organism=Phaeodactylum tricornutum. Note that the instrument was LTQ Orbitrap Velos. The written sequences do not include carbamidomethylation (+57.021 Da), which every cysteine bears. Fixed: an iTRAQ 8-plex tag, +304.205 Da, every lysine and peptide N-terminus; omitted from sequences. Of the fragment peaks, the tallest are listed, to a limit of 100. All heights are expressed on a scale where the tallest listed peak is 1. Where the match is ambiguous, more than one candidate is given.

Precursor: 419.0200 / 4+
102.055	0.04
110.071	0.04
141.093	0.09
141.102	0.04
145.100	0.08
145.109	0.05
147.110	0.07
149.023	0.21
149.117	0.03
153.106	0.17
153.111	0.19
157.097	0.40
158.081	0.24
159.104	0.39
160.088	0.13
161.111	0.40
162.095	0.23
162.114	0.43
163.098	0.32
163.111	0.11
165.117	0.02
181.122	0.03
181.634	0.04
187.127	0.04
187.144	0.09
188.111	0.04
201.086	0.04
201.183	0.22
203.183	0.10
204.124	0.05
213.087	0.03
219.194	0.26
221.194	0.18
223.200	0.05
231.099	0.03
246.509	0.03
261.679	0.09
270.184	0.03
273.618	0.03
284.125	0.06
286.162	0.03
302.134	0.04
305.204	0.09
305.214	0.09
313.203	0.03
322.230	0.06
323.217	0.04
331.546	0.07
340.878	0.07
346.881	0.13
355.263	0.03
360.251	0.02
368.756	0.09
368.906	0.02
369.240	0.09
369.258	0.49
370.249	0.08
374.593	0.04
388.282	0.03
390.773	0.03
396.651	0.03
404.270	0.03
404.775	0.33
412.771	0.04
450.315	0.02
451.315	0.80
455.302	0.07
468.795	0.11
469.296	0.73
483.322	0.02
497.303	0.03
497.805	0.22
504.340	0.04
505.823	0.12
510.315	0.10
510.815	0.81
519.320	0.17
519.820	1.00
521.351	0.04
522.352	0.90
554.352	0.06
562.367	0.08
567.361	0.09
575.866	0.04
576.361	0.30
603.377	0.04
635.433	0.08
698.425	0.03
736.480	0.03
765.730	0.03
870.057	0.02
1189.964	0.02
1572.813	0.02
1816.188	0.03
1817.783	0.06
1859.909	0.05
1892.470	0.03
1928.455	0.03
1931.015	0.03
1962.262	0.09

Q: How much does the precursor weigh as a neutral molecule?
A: 1672.051 Da; that is (m/z − 1.00728) times 4.

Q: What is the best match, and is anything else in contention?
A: KAETLAK (confidence 99%)

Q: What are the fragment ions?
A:
102.055: imm. E
201.086: int AE
213.087: int ET-H2O
231.099: int ET
261.679: y2++
284.125: int AET-H2O
302.134: int AET
305.214: intact tag
369.258: b1++
404.775: b2++
451.315: y1
469.296: b3++
504.340: y2-H2O
510.815: b4-H2O++
519.820: b4++
522.352: y2
567.361: b5-H2O++
576.361: b5++
635.433: y3
736.480: y4

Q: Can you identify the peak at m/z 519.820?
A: m/z 519.820 represents b4++, namely the first 4 residues (KAET), charge 2+.